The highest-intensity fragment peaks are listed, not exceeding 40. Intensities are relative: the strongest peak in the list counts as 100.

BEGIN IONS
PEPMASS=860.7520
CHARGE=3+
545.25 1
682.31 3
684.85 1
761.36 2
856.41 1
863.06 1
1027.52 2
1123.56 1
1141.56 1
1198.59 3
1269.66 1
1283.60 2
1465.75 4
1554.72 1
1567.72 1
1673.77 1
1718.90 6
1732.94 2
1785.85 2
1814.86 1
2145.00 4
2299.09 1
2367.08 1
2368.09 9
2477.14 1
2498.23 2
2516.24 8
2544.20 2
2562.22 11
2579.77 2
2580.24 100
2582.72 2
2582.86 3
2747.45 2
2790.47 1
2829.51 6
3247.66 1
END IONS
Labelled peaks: y4+ at 545.25, y5+ +H at 682.31, y9+ at 1123.56, y10+ +C(+57.02) at 1283.60, y20+ at 2368.09, b9+ at 1027.52, b10+ +N at 1141.56, b11+ +G at 1198.59, b16+ at 1785.85, precursor+ at 2580.24
Candidates, best first:
1) LVSHSQDFLNGVC(+57.02)TNIIHM(+15.99)HNK (85%)
2) anything else (15%)
Mods: carbamidomethylation on C13 and oxidation on M19
Calculated mass: 2579.2373 Da
Precursor error: -1.2 ppm
Bond coverage: 9 of 21
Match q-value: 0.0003
From protein: ATP-binding cassette sub-family F member 2 (Abcf2, Q99LE6)
Position in protein: 285-306
Precursor neutral mass: 2579.234 Da
Peptide ends: one end was not made by the enzyme
Order not fixed by the main ion series: L1-V2, S3-L9, T14-I16, M19-K22

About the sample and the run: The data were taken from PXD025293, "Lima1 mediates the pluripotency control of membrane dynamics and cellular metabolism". Sample source (organism): Mus musculus. Sample details: treatment: proximity-dependent biotinylation of Lima1 interactors; extract: anti-biotin antibody enrichment of biotinylated peptides. Enzyme used for proteolysis: trypsin. MS instrument: timsTOF Pro. Fragment m/z values are singly charged equivalents where a charge could be assigned, and as recorded otherwise.